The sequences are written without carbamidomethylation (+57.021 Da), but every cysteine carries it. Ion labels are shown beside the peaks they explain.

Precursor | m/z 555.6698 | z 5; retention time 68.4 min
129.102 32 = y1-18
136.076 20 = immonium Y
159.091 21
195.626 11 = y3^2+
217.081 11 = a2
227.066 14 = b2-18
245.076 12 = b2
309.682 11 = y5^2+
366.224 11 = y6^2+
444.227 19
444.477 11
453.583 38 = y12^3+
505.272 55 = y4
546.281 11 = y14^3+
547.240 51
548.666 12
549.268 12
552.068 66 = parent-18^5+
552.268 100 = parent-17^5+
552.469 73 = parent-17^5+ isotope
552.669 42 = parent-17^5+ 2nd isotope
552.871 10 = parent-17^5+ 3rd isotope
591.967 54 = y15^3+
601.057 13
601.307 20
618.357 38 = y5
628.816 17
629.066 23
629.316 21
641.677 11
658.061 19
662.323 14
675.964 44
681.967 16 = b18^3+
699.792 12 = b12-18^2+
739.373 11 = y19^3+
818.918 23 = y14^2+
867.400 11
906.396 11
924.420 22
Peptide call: EDEGKEEAIHYDDRAVGELLDRSK, probability 0.90
PTMs: none
Calculated monoisotopic mass: 2773.3155 Da
Error: -1.0 ppm
Source protein: Chromodomain-helicase-DNA-binding protein Mi-2 homolog isoform X1 (LOC113504594, A0A7E5WPT3)
Protein's organism: Trichoplusia ni
Precursor neutral mass: 2773.313 Da

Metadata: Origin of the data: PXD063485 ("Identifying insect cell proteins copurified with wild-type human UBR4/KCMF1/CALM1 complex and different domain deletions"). Biological source: Trichoplusia ni. The proteins were cleaved with trypsin. Run on Orbitrap Exploris 480, fragmented with HCD.